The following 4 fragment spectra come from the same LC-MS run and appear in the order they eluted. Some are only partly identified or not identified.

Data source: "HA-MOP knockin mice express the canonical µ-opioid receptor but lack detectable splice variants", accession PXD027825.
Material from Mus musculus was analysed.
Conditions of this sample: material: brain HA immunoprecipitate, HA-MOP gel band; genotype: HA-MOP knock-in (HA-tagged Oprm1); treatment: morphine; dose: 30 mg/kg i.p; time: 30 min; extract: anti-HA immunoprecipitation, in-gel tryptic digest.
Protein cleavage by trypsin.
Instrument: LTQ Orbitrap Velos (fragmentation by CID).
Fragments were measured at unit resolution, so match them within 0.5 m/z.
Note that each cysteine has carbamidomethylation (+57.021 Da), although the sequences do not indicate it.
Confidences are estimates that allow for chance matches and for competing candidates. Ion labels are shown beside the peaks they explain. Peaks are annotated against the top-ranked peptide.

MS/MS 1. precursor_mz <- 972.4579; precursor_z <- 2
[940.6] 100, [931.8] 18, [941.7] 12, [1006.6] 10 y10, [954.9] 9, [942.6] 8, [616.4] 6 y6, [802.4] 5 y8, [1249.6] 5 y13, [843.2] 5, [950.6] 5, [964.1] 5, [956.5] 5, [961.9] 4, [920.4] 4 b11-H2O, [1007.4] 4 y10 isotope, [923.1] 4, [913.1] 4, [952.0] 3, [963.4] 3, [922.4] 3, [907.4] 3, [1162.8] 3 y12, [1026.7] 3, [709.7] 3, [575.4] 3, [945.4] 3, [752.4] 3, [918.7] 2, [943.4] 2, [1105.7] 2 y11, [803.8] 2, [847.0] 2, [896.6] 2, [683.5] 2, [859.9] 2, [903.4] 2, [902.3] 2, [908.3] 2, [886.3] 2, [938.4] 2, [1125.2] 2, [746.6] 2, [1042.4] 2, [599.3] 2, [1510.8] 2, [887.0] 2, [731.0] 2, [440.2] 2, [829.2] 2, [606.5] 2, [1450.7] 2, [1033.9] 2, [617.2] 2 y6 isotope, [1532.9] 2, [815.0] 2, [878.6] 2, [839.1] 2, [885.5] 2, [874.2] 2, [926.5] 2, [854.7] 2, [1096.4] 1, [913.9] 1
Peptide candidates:
- ATSSSSSSSGVGM[+15.9949]SVGQGR[+14.0157]GK | unlikely, 35%
- anything else | likely, 65%

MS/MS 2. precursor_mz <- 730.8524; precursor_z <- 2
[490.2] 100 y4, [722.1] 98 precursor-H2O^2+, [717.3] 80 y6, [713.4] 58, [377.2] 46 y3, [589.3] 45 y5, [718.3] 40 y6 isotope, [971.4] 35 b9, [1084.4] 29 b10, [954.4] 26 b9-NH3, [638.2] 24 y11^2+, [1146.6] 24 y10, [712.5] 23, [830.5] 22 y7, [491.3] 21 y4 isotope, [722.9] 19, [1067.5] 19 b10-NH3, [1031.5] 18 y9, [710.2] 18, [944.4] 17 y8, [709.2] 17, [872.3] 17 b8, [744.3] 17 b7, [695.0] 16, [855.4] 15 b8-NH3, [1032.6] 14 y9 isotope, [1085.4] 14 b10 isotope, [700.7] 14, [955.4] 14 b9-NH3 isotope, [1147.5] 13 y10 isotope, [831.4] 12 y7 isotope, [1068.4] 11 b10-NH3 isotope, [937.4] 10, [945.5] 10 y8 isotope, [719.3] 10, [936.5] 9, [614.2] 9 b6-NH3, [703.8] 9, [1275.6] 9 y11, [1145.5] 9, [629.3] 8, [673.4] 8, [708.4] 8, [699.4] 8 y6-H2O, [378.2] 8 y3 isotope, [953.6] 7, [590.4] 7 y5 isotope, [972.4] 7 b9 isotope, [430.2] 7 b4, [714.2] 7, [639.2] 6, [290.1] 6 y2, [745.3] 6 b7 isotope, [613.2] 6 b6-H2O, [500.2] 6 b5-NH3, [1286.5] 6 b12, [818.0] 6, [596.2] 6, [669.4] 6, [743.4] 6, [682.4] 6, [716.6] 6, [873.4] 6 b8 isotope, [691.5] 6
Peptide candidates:
- ANEN[+0.9840]SNIQVLSDR | probable, 90%
- AN[+0.9840]ENSNIQVLSDR | unlikely, 5%
Source protein: Pre-mRNA 3'-end-processing factor FIP1 (Fip1l1, Q9D824) | Position in protein: 308-320

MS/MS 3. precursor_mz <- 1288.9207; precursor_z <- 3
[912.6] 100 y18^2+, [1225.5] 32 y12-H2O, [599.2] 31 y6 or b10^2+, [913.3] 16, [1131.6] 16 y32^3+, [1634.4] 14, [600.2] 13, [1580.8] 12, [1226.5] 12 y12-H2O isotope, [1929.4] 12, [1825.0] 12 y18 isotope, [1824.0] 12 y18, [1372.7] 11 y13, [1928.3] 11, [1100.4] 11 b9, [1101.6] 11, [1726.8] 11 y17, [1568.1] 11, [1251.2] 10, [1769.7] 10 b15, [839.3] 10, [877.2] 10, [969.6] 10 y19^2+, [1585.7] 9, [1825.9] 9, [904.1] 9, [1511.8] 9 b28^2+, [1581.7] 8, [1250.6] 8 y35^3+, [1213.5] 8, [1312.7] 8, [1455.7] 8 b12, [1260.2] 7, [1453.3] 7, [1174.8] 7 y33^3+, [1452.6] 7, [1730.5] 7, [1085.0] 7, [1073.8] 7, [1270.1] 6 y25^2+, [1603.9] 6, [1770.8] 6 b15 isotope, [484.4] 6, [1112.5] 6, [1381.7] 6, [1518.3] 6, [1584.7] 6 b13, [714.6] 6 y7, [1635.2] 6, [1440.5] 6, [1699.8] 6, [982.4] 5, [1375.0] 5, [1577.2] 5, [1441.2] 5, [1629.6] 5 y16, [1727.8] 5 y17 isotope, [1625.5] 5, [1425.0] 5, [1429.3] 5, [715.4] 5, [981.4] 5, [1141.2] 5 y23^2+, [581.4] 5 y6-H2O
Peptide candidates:
- DLDENEVERPEEENASANPPSGIEEEAAEN[+0.9840]GVAKPK | probable, 85%
- anything else | unlikely, 15%
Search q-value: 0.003 | Source protein: Pre-mRNA 3'-end-processing factor FIP1 (Fip1l1, Q9D824) | Position in protein: 41-76

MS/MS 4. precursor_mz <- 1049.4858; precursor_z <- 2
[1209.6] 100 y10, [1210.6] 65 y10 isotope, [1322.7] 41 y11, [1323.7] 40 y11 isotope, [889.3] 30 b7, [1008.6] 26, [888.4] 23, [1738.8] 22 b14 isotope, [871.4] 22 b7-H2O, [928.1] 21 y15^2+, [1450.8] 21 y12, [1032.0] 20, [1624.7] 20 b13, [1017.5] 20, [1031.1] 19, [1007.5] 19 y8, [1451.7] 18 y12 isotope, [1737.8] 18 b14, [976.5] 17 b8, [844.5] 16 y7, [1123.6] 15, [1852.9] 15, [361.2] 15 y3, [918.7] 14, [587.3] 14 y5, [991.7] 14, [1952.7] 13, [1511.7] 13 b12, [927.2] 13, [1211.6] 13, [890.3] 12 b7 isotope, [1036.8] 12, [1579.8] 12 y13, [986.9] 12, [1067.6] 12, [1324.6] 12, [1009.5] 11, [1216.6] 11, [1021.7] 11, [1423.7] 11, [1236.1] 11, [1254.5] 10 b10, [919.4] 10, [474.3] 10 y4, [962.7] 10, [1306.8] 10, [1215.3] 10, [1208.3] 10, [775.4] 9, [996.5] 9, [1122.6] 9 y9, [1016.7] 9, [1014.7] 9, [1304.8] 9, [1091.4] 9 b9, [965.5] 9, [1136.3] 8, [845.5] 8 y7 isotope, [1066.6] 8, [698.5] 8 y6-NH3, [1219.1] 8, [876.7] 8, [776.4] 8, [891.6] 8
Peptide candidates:
- DQM[+15.9949]QQ[+0.9840]QLSDYEQLLDVK | possible, 45%
- DQM[+15.9949]QQQ[+0.9840]LSDYEQLLDVK | possible, 40%
- DQM[+15.9949]Q[+0.9840]QQLSDYEQLLDVK | unlikely, 10%
Source protein: Lamin-B1 (Lmnb1, P14733) | Position in protein: 352-368